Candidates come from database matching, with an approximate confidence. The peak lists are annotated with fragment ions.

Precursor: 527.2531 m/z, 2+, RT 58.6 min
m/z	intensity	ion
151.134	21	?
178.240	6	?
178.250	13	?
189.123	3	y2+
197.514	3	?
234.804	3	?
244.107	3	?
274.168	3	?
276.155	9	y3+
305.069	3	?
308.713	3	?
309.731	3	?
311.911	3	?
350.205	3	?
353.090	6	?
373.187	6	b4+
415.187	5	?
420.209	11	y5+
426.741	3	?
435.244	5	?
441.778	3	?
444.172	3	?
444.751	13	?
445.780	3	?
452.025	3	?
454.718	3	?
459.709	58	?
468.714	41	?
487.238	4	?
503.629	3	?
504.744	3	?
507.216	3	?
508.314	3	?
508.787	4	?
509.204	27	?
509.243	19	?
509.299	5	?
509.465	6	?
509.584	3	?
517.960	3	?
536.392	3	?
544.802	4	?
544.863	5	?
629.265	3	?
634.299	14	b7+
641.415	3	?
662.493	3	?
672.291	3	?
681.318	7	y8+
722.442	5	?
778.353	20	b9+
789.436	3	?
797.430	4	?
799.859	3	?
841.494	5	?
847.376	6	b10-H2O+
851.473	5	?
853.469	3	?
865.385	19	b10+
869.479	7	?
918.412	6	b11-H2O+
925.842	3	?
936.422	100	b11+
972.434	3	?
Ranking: {"APGFGGFGSSAV": 0.99}
Molecular formula: C48H68N12O15
Protein: Coatomer subunit delta (ARCN1, P48444)
Taxon: Homo sapiens
Neutral mass: 1052.492 Da

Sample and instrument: The sample under study is from Homo sapiens. The sample: material: CD34-enriched hematopoietic progenitor cells from mobilized blood; clinical group: benign (no hematological malignancy); extract: HLA class I peptides (W6/32 immunoaffinity); method: nano-LC-MS/MS, Orbitrap Fusion Lumos, CID, positive. Enzyme: none (no digestion step). The fragments were produced by CID.